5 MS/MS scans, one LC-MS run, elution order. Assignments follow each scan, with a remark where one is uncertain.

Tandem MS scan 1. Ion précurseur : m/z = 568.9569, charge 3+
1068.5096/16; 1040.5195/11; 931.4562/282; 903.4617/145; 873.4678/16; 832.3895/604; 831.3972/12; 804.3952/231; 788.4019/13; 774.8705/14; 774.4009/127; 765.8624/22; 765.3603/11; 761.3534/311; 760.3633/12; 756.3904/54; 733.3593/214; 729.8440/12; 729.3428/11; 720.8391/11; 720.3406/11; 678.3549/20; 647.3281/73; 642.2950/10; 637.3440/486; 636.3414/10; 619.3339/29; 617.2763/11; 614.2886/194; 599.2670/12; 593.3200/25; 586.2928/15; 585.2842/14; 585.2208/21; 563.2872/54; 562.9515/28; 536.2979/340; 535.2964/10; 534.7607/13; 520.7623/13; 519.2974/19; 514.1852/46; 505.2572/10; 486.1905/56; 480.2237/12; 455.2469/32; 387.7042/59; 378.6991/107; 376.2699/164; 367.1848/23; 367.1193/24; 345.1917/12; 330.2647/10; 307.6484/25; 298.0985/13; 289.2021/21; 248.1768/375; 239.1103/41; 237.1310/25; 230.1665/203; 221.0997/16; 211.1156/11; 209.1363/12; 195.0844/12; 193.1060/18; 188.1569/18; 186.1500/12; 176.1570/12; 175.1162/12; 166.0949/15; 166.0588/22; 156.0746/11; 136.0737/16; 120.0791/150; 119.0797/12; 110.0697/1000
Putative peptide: [TMT6plex]-Q[Ammonia-loss]GESFAVHTC[Carbamidomethyl]K[TMT6plex] (favoured)
Peak annotations: {"Imm-H": 110.0697, "Imm-F": 120.0791, "int. VH-CO": 209.1363, "int. HT-CO": 211.1156, "int. HT-H2O": 221.0997, "whole tag": 230.1665, "int. VH": 237.1310, "int. HT": 239.1103, "y(1)": 376.2699, "y(4)-H2O++": 378.6991, "y(4)++": 387.7042, "b(8)++": 534.7607, "y(2)": 536.2979, "precursor-H2O+++": 562.9515, "precursor-H2O+++ M+1": 563.2872, "b(9)++": 585.2842, "a(4)": 586.2928, "b(4)": 614.2886, "y(3)-H2O": 619.3339, "y(3)": 637.3440, "a(5)": 733.3593, "y(4)-H2O": 756.3904, "b(5)": 761.3534, "y(4)": 774.4009, "a(6)": 804.3952, "b(6)": 832.3895, "y(5)": 873.4678, "a(7)": 903.4617, "b(7)": 931.4562, "a(8)": 1040.5195, "b(8)": 1068.5096}

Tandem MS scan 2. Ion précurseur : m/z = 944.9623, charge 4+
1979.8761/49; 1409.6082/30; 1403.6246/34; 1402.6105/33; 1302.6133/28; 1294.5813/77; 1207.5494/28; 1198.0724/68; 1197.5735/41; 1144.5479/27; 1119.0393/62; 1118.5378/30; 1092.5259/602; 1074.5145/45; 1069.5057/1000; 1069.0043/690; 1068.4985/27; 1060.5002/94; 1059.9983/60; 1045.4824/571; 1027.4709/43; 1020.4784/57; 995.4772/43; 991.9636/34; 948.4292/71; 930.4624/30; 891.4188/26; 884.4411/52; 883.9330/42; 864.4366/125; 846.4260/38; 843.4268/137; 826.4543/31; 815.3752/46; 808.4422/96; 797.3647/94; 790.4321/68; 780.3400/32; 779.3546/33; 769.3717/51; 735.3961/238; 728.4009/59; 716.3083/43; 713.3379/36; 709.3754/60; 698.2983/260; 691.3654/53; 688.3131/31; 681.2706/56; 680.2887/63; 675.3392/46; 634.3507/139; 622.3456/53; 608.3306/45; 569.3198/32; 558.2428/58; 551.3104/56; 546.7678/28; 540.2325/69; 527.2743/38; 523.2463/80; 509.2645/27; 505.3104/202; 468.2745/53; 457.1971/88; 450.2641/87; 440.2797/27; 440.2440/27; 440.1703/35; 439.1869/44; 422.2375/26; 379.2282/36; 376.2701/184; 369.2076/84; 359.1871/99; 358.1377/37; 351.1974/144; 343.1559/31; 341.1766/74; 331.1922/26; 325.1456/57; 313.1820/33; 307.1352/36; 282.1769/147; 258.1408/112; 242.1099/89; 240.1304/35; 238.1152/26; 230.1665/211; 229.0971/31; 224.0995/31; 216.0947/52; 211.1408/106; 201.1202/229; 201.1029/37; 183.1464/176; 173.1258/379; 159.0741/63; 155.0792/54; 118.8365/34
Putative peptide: TVGTPIASVPGSTNTGTVPGSEK[TMT6plex]DSDPMETEEK[TMT6plex] (secure)
Peak annotations: {"int. PG": 155.0792, "int. GT": 159.0741, "a(2)": 173.1258, "int. PI-CO": 183.1464, "int. PM-CO": 201.1029, "b(2)": 201.1202, "int. PI": 211.1408, "int. TN": 216.0947, "int. PGS-H2O": 224.0995, "int. PM": 229.0971, "whole tag": 230.1665, "b(3)-H2O": 240.1304, "int. PGS": 242.1099, "b(3)": 258.1408, "int. PIA": 282.1769, "a(4)": 331.1922, "b(4)-H2O": 341.1766, "int. PGST": 343.1559, "int. PME": 358.1377, "b(4)": 359.1871, "int. GTPI": 369.2076, "y(1)": 376.2701, "int. PGSTN": 457.1971, "int. PIASV": 468.2745, "y(2)": 505.3104, "y(7)++": 546.7678, "b(6)-H2O": 551.3104, "int. PGSTNT": 558.2428, "b(6)": 569.3198, "b(7)-H2O": 622.3456, "y(3)": 634.3507, "int. K[TMT6plex]DSD": 675.3392, "b(8)-H2O": 709.3754, "int. PGSEK[TMT6plex]": 728.4009, "y(4)": 735.3961, "b(9)-H2O": 808.4422, "b(9)": 826.4543, "int. PGSEK[TMT6plex]D": 843.4268, "y(5)-H2O": 846.4260, "y(5)": 864.4366, "y(11)++": 883.9330, "y(11)++ M+1": 884.4411, "y(13)++": 991.9636, "y(6)": 995.4772, "y(14)++": 1020.4784, "y(15)-H2O++": 1059.9983, "y(15)-NH3++": 1060.5002, "y(15)++": 1069.0043, "y(15)++ M+1": 1069.5057, "y(7)-H2O": 1074.5145, "y(7)": 1092.5259, "y(16)++": 1118.5378, "y(16)++ M+1": 1119.0393, "y(18)++": 1197.5735, "y(18)++ M+1": 1198.0724, "y(8)": 1207.5494, "y(9)": 1294.5813, "y(10)": 1409.6082}

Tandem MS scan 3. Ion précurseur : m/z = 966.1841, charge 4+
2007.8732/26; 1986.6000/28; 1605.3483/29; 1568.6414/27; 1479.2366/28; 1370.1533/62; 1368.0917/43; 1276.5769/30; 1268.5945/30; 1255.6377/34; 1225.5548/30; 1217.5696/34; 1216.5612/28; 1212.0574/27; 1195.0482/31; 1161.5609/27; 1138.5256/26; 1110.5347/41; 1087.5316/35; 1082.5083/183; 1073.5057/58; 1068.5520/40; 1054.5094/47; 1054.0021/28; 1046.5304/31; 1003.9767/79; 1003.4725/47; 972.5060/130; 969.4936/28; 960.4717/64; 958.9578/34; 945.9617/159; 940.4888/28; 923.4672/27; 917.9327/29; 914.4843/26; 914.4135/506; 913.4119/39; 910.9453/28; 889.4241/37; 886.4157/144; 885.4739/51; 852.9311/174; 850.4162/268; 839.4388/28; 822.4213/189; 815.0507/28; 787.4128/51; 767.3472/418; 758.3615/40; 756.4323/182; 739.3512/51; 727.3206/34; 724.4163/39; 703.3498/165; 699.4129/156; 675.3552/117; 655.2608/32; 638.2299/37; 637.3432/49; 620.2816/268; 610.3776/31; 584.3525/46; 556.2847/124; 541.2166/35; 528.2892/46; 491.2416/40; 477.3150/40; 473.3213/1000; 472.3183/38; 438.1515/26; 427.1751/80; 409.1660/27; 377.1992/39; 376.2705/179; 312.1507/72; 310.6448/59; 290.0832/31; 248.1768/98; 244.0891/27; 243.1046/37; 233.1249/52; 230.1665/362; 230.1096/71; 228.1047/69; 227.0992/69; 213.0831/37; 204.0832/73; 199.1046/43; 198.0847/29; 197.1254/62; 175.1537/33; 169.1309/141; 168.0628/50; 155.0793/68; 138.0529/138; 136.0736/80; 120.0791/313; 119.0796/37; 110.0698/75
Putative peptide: [TMT6plex]-M[Oxidation]NEFFPVDDNNEGTDADMK[TMT6plex]EDSEGPEPK[TMT6plex] as its M+1 isotope (favoured); else [TMT6plex]-M[Oxidation]NEFFPVDDN[Deamidated]NEGTDADMK[TMT6plex]EDSEGPEPK[TMT6plex] (outside chance); else [TMT6plex]-M[Oxidation]NEFFPVDDNN[Deamidated]EGTDADMK[TMT6plex]EDSEGPEPK[TMT6plex] (outside chance)
A deamidated peptide is hard to tell from a heavier isotope of the unmodified one.
Peak annotations (best match): {"Imm-F": 120.0791, "int. GP": 155.0793, "int. PV-CO": 169.1309, "int. PV": 197.1254, "int. PE-CO": 199.1046, "int. PE": 227.0992, "whole tag": 230.1665, "int. NE": 244.0891, "int. PVD": 312.1507, "y(1)": 376.2705, "b(1)": 377.1992, "int. PVDD": 427.1751, "y(2)": 473.3213, "b(2)": 491.2416, "int. PVDDN": 541.2166, "b(3)-CH4SO": 556.2847, "y(3)-H2O": 584.3525, "b(3)": 620.2816, "int. PVDDNN": 655.2608, "int. ADMK[TMT6plex]": 675.3552, "y(4)": 699.4129, "b(4)-CH4SO": 703.3498, "a(4)": 739.3512, "y(5)": 756.4323, "b(4)": 767.3472, "y(10)++": 787.4128, "b(5)-CH4SO": 850.4162, "y(11)++": 852.9311, "y(6)": 885.4739, "a(5)": 886.4157, "b(5)": 914.4135, "y(13)++": 945.9617, "y(7)": 972.5060, "y(14)++": 1003.4725, "y(14)++ M+1": 1003.9767, "b(7)-CH4SO": 1046.5304, "y(15)++": 1054.0021, "y(15)++ M+1": 1054.5094, "y(16)-H2O++": 1073.5057, "y(16)++": 1082.5083, "y(8)": 1087.5316, "b(7)": 1110.5347, "y(17)-NH3++": 1138.5256, "b(8)-CH4SO": 1161.5609, "y(18)-H2O++": 1195.0482, "y(9)": 1216.5612, "y(9) M+1": 1217.5696, "b(8)": 1225.5548, "b(9)-CH4SO": 1276.5769}

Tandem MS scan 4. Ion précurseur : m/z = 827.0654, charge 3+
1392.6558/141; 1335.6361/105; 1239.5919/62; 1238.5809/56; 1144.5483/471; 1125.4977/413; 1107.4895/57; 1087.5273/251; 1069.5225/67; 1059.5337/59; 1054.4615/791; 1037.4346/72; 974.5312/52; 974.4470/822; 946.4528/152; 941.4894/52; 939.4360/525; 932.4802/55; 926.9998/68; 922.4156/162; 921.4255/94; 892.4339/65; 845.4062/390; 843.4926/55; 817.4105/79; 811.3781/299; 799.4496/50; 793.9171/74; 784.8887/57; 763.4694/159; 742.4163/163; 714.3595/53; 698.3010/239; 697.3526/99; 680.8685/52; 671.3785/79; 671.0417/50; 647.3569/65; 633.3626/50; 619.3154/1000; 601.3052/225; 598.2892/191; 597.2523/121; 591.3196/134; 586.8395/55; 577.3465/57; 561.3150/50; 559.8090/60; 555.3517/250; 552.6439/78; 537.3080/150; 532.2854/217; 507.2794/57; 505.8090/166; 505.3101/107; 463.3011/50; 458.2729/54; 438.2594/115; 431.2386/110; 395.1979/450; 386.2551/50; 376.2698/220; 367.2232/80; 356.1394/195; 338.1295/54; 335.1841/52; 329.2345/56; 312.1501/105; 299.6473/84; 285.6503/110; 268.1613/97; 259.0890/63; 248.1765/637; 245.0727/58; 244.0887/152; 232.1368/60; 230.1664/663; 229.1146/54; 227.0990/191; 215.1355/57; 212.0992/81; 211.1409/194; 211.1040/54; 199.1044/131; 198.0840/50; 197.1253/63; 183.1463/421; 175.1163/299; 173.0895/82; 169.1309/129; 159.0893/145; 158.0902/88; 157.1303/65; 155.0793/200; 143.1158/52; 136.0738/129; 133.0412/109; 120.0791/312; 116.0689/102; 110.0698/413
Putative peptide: [TMT6plex]-SNTSPEELGPLAN[Deamidated]QLTSDYGR (secure)
Peak annotations: {"Imm-Y": 136.0738, "int. GP": 155.0793, "y(1)-NH3": 158.0902, "y(1)": 175.1163, "int. PL-CO": 183.1463, "int. LT-H2O": 197.1253, "int. PE-CO": 199.1044, "int. PL": 211.1409, "int. LT": 215.1355, "int. PE": 227.0990, "whole tag": 230.1664, "y(2)": 232.1368, "int. N[Deamidated]Q": 244.0887, "int. EE": 259.0890, "int. LGP": 268.1613, "int. PEE-H2O": 338.1295, "int. PEE": 356.1394, "y(3)": 395.1979, "b(2)": 431.2386, "b(3)": 532.2854, "a(4)": 591.3196, "y(5)": 597.2523, "b(4)-H2O": 601.3052, "b(4)": 619.3154, "y(6)": 698.3010, "y(7)": 811.3781, "a(6)": 817.4105, "b(6)": 845.4062, "y(8)-H2O": 921.4255, "y(8)-NH3": 922.4156, "y(8)": 939.4360, "a(7)": 946.4528, "b(7)": 974.4470, "y(9)-NH3": 1037.4346, "y(9)": 1054.4615, "a(8)": 1059.5337, "b(8)-H2O": 1069.5225, "b(8)": 1087.5273, "y(10)-H2O": 1107.4895, "y(10)": 1125.4977, "b(9)": 1144.5483, "y(11)": 1238.5809, "y(11) M+1": 1239.5919, "y(12)": 1335.6361, "y(13)": 1392.6558}

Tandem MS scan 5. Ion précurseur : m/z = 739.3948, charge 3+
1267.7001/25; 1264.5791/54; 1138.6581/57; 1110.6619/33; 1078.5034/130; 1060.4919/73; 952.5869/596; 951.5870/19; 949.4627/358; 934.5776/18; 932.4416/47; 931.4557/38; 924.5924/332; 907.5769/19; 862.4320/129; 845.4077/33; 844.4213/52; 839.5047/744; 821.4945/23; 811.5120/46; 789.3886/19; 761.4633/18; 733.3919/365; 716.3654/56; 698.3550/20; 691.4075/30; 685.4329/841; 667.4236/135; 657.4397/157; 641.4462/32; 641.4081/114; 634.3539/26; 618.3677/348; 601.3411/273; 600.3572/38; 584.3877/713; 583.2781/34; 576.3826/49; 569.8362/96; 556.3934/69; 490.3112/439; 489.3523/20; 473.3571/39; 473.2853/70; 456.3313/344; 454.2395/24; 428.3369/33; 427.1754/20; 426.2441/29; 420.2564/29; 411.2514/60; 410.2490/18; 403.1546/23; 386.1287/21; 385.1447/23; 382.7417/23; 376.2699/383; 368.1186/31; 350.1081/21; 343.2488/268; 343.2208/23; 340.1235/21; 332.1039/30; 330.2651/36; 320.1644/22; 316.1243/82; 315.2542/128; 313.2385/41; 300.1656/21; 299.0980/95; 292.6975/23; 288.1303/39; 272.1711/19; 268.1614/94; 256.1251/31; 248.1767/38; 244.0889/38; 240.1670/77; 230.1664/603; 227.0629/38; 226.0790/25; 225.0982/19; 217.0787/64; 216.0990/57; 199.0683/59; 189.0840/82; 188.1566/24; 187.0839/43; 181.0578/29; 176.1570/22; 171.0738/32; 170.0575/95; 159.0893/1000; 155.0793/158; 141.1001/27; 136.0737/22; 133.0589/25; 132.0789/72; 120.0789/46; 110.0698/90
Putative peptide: [TMT6plex]-IIQTPGLWESEN[Deamidated]QNK[TMT6plex] (secure)
Peak annotations: {"int. PG": 155.0793, "Imm-W": 159.0893, "int. ES-CO": 189.0840, "int. ES-H2O": 199.0683, "int. ES": 217.0787, "whole tag": 230.1664, "int. N[Deamidated]Q": 244.0889, "int. TPG": 256.1251, "int. PGL": 268.1614, "int. LW-CO": 272.1711, "int. WE-CO": 288.1303, "int. LW": 300.1656, "a(1)": 315.2542, "int. WE": 316.1243, "int. SEN[Deamidated]": 332.1039, "b(1)": 343.2488, "y(1)": 376.2699, "int. WES-H2O": 385.1447, "int. WES": 403.1546, "a(2)": 428.3369, "int. PGLW": 454.2395, "b(2)": 456.3313, "y(2)-NH3": 473.2853, "y(2)": 490.3112, "a(3)": 556.3934, "int. PGLWE": 583.2781, "b(3)": 584.3877, "y(3)-H2O": 600.3572, "y(3)-NH3": 601.3411, "y(3)": 618.3677, "a(4)": 657.4397, "b(4)-H2O": 667.4236, "b(4)": 685.4329, "y(4)-NH3": 716.3654, "y(4)": 733.3919, "a(6)": 811.5120, "b(6)-H2O": 821.4945, "b(6)": 839.5047, "y(5)-H2O": 844.4213, "y(5)-NH3": 845.4077, "y(5)": 862.4320, "a(7)": 924.5924, "y(6)-H2O": 931.4557, "y(6)-NH3": 932.4416, "b(7)-H2O": 934.5776, "y(6)": 949.4627, "b(7)": 952.5869, "y(7)-H2O": 1060.4919, "y(7)": 1078.5034, "a(8)": 1110.6619, "b(8)": 1138.6581, "y(8)": 1264.5791, "b(9)": 1267.7001}

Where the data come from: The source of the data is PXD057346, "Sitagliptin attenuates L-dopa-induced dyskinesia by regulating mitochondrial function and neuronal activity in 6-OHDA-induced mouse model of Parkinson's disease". Species: Mus musculus. Sample conditions: run type: fraction series; material: striatum; mixed conditions: vehicle + L-dopa and sitagliptin + L-dopa; fraction: fraction 01. The sample was digested using trypsin. MS instrument: Orbitrap Exploris 240 | fragmentation: HCD.